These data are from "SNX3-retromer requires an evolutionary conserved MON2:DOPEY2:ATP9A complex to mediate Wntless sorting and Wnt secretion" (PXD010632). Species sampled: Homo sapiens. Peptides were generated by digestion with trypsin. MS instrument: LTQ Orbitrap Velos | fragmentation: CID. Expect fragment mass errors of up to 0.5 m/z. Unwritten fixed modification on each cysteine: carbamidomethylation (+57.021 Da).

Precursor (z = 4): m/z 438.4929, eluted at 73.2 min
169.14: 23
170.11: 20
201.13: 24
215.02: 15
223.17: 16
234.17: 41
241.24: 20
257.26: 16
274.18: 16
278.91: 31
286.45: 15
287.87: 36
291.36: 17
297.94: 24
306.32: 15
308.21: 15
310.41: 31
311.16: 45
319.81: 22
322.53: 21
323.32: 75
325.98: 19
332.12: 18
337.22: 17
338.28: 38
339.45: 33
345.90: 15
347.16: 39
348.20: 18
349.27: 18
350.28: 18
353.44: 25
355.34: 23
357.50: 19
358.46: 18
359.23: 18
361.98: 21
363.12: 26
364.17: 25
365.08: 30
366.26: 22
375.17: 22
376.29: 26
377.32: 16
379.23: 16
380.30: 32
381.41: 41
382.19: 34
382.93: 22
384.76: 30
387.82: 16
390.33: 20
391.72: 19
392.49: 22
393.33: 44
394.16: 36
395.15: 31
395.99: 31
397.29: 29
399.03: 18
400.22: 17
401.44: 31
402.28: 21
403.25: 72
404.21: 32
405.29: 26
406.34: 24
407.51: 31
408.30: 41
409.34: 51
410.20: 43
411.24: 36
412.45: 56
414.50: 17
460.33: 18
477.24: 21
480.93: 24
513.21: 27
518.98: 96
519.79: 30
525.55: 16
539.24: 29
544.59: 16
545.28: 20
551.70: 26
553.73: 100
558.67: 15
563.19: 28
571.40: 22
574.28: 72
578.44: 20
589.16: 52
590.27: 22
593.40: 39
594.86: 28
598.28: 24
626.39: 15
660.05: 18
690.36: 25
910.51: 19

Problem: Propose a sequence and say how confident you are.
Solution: {"PVTEK[+8.0142]DLAEDAPWK[+8.0142]K[+8.0142]": 0.99}

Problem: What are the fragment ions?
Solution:
169.14 → a2
291.36 → y2
477.24 → y3
480.93 → y8++
553.73 → b10++
563.19 → b5
574.28 → y4
589.16 → b11++
594.86 → y10++